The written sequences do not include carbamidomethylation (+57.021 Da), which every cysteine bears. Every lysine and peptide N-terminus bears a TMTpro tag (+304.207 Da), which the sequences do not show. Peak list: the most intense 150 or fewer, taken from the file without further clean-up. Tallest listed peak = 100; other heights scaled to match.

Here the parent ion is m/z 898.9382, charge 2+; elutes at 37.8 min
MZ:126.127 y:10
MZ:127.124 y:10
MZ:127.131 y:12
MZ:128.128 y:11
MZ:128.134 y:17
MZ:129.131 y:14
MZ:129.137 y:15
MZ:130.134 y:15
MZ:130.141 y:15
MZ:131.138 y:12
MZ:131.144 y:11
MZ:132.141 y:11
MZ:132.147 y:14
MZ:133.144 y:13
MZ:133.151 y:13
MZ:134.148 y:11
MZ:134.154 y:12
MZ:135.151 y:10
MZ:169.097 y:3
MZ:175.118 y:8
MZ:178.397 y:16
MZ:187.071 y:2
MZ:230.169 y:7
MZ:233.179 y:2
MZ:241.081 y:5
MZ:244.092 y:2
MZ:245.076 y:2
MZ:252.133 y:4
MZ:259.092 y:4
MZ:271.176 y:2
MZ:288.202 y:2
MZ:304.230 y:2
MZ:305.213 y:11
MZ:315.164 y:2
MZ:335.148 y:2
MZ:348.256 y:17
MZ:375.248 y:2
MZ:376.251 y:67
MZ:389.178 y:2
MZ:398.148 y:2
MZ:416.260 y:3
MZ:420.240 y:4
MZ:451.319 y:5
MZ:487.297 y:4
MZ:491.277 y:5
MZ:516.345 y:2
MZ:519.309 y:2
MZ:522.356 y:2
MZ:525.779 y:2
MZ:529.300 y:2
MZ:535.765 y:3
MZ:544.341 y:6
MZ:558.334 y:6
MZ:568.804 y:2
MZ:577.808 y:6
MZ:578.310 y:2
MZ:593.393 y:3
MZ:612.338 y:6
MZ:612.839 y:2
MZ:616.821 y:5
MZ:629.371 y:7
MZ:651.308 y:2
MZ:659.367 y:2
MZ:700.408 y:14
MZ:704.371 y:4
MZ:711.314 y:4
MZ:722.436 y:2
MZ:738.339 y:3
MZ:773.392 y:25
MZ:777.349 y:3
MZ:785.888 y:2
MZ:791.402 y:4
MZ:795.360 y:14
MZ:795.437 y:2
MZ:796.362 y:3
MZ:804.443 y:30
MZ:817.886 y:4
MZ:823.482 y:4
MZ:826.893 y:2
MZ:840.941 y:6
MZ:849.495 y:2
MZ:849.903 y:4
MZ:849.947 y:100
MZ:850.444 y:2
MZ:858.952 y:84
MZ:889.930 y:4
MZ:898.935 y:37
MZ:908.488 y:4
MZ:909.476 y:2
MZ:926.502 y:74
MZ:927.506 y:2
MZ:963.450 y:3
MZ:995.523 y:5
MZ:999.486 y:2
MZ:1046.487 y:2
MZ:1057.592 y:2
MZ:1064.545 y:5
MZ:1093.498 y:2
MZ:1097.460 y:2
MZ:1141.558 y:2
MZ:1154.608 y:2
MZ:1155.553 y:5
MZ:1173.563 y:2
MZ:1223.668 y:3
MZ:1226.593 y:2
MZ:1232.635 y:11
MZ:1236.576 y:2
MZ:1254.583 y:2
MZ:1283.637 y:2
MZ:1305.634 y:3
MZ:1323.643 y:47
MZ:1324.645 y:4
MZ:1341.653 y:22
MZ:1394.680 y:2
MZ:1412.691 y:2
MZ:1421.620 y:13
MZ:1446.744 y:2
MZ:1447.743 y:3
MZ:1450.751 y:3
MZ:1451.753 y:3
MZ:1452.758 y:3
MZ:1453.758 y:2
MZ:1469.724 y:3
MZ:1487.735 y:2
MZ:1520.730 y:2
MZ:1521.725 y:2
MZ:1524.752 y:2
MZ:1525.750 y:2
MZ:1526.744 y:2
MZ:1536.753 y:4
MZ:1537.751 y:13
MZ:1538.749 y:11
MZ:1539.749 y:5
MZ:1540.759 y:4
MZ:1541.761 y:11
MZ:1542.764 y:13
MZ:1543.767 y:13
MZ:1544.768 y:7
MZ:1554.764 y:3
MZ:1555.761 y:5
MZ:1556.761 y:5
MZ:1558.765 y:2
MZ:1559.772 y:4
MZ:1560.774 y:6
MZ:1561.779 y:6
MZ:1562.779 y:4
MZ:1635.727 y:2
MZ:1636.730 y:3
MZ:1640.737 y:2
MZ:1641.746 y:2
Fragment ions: tag reporter = 126.127, tag reporter = 127.124, tag reporter = 127.131, tag reporter = 128.128, tag reporter = 128.134, tag reporter = 129.131, tag reporter = 129.137, tag reporter = 130.134, tag reporter = 130.141, tag reporter = 131.138, tag reporter = 131.144, tag reporter = 132.141, tag reporter = 132.147, tag reporter = 133.144, tag reporter = 133.151, tag reporter = 134.148, tag reporter = 134.154, tag reporter = 135.151, int(PA) = 169.097, y1+ = 175.118, y2-NH3+ = 271.176, y2+ = 288.202, cleaved tag = 305.213, a1+ = 348.256, b1+ = 376.251, y3+ = 416.260, y4+ = 487.297, a3+ = 516.345, b3+ = 544.341, y5+ = 558.334, y6+ = 629.371, y7+ = 700.408, b4+ = 704.371, y13++ = 711.314, b5-H3PO4+ = 773.392, precursor-H3PO4++ = 849.947, precursor-H3PO4++ isotope = 850.444, precursor-H2O++ = 889.930, precursor++ = 898.935, y9-H2O+ = 908.488, y9-NH3+ = 909.476, y9+ = 926.502, y9+ isotope = 927.506, y10-H3PO4+ = 995.523, b7-H3PO4+ = 999.486, y10+ = 1093.498, b7+ = 1097.460, b9-H3PO4+ = 1141.558, y11-H3PO4+ = 1155.553, y12-H3PO4+ = 1226.593, b11-H3PO4+ = 1283.637, y13-H3PO4+ = 1323.643, y13-H3PO4+ isotope = 1324.645, y13+ = 1421.620
Best match: APACS[Phospho]PEAAAAQLR, 0.99
PTMs: phosphorylation on S5 | Formula: C66[13C]7H123N20[15N]2O26PS | Precursor mass error: +0.3 ppm | Share of listed intensity explained: 59% | Bond coverage: 11 of 13 | From protein: F-BAR domain only protein 1 (FCHO1, O14526) | Location: 368-381 | Taxon: Homo sapiens | Measured neutral mass: 1795.862 Da

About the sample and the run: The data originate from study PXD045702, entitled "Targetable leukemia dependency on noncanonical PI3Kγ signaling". The specimen is from Homo sapiens. Experimental condition: extract: phosphopeptide enrichment (Fe-NTA). The protein sample was treated with trypsin for digestion. Mass spectrometer Orbitrap Fusion Lumos, fragmentation HCD.